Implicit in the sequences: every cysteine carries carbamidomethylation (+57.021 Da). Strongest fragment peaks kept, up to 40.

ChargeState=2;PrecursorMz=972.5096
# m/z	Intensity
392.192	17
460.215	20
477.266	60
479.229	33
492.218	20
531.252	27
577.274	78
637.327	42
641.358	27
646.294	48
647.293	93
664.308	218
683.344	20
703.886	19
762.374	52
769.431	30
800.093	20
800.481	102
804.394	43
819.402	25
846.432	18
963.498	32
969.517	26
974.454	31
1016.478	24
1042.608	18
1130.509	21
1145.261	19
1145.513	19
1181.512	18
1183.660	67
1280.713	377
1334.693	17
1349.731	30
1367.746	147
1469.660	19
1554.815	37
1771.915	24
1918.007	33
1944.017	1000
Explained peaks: {"y5": 477.27, "y8": 800.48, "y12": 1183.66, "y13": 1280.71, "y14": 1367.75, "y17": 1771.92, "b5": 577.27, "b6": 664.31, "b10": 1016.48, "y14-H2O": 1349.73, "b6-H2O": 646.29, "parent-H2O^2": 963.50, "parent": 1944.02, "internal-FAWS": 492.22}
Match: ATFAWSPGPTQPLIATGTK (probable)
Mods: none | Formula: C90H138N22O26 | Monoisotopic mass: 1943.0153 Da | Mass error: -5.5 ppm | Explained intensity: 75% | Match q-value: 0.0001 | From protein: Protein transport protein SEC31 (PDIGIT_LOCUS12318, A0A9W4XVD1) | Location: 11-29 | Organism: Periconia digitata | Measured neutral mass: 1943.005 Da | Order not fixed by the main ion series: A1-T2, F3-W5, G8-T10, P12-I14, A15-K19

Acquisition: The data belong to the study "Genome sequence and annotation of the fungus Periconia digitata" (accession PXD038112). The sample originates from Periconia digitata. The sample: strain: Y3 (CNCM I-4278); material: mycelium. Proteins were proteolysed with trypsin. What were the spectra measured on? timsTOF Pro.